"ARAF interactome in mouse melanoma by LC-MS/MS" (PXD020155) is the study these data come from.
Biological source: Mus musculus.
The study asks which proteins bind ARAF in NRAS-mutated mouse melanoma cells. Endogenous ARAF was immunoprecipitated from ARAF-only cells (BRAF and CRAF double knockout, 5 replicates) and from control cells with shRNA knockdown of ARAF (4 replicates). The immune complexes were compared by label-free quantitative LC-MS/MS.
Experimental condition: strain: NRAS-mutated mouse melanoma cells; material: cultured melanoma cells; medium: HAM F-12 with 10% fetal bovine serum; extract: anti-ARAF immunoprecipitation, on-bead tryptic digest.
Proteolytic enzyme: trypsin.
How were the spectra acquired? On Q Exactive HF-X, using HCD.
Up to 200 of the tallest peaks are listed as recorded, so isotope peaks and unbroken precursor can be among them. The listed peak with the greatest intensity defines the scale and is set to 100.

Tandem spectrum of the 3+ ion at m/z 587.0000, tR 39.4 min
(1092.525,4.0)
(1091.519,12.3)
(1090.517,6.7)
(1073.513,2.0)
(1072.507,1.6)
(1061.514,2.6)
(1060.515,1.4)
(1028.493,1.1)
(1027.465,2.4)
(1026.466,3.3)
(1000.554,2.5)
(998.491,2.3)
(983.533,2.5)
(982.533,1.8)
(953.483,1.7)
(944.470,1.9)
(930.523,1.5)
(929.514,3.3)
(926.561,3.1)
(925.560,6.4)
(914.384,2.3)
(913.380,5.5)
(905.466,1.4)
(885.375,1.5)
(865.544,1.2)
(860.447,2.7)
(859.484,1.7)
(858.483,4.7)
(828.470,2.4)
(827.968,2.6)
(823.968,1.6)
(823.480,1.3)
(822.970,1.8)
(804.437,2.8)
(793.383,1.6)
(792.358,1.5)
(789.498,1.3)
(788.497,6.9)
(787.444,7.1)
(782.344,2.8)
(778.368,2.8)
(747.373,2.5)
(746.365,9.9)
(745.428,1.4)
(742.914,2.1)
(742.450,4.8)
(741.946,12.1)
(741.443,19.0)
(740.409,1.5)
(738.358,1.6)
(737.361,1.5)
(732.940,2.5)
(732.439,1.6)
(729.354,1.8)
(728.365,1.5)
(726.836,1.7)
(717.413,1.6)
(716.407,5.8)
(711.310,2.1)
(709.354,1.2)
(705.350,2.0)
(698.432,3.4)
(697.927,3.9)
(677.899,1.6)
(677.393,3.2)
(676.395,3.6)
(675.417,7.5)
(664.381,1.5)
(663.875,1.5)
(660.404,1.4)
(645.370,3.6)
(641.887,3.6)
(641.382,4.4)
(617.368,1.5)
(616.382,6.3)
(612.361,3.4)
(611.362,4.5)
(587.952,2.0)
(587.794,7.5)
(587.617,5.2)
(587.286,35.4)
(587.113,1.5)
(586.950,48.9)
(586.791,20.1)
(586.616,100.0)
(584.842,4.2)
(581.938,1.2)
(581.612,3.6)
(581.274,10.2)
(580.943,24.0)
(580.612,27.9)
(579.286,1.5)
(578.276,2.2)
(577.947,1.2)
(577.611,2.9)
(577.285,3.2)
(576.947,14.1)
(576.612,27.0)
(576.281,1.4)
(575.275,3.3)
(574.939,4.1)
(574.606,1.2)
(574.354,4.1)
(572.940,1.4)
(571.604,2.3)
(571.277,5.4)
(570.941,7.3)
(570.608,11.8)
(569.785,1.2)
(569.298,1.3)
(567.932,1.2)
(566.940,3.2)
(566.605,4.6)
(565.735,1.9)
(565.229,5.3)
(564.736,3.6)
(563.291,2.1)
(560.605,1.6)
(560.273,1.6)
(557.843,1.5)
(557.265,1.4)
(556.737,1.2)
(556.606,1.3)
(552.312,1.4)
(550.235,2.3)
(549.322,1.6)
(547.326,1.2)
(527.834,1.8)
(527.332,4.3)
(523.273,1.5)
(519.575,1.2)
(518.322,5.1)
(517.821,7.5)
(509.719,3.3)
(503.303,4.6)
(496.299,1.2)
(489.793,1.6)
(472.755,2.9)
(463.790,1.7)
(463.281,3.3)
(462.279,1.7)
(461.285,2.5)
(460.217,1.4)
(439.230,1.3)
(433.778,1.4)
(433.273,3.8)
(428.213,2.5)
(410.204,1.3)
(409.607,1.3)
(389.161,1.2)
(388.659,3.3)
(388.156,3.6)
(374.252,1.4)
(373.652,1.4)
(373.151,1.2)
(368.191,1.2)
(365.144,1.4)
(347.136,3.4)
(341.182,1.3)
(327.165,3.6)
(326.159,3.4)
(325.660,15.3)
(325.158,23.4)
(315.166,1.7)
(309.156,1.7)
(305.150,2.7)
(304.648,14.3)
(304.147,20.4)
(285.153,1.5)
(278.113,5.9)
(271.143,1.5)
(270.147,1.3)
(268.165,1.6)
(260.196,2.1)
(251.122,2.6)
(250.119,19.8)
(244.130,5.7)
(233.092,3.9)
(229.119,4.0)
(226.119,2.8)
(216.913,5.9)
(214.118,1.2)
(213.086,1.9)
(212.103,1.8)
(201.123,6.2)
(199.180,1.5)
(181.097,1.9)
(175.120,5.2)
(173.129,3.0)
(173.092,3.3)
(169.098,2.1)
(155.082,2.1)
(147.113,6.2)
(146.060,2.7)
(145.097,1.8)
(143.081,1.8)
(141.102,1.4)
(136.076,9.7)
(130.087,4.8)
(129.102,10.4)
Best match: NYSLIDKHLTLSARK
Assignment confidence: 99%
Molecular formula: C78H131N23O23; Monoisotopic mass: 1757.9788 Da; Explained intensity: 17%; Bonds covered: 12 of 14; Species: Mus musculus; Neutral mass: 1757.978 Da; Residues whose order the peaks leave open: T10-L11, A13-R14
Peak annotations: [(147.113, "y1"), (374.252, "y3"), (461.285, "y4"), (675.417, "y6"), (788.497, "y7"), (925.560, "y8"), (463.281, "y8(2+)"), (527.332, "y9(2+)"), (584.842, "y10(2+)"), (641.382, "y11(2+)"), (697.927, "y12(2+)"), (741.443, "y13(2+)"), (822.970, "y14(2+)"), (278.113, "b2"), (365.144, "b3"), (129.102, "y1-H2O"), (130.087, "y1-NH3"), (732.439, "y13-H2O(2+)"), (732.940, "y13-NH3(2+)"), (347.136, "b3-H2O"), (460.217, "b4-H2O"), (953.483, "b8-H2O"), (250.119, "a2"), (136.076, "imm. Y"), (251.122, "a2 iso1"), (527.834, "y9(2+) iso1"), (641.887, "y11(2+) iso1"), (698.432, "y12(2+) iso1"), (741.946, "y13(2+) iso1"), (742.450, "y13(2+) iso2"), (789.498, "y7 iso1"), (926.561, "y8 iso1")]